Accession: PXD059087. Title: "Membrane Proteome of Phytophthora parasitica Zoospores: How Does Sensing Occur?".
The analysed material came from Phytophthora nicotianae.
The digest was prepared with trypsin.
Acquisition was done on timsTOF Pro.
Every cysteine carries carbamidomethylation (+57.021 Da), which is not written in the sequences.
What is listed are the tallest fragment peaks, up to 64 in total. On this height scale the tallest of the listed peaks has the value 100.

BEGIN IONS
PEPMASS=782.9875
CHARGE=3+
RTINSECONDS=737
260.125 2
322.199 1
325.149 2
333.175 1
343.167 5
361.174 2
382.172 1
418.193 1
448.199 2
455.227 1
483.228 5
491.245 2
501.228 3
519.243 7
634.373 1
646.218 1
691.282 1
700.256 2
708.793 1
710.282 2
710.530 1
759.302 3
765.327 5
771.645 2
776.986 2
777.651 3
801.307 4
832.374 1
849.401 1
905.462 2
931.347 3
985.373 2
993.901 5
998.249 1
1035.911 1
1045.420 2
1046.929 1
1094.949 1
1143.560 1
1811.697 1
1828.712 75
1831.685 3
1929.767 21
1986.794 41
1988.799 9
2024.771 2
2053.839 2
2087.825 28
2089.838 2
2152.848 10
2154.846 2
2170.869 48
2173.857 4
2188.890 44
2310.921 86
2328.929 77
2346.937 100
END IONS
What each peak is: y7 at 931.35, y15 at 1828.71, y16 at 1929.77, y17 at 1986.79, y17^2 at 993.90, y18 at 2087.83, y19 at 2188.89, y19^2 at 1094.95, b3 at 260.13, b4 at 361.17, b5 at 418.19, b6 at 519.24, y15-17 at 1811.70, y17-17^2 at 985.37, y18-17^2 at 1035.91, y19-18 at 2170.87, b4-18 at 343.17, b6-18 at 501.23, b20-18 at 2154.85, parent-18^3 at 776.99
Matches:
* ASTTGTPMTTHTNDCSSCDFR (prob. 90%)
Elemental formula: C91H143N29O38S3; Calculated mass: 2345.9311 Da; Precursor error: +4.1 ppm; Matched intensity: 46%; Backbone bonds with an ion: 6 of 20; Precursor neutral mass: 2345.941 Da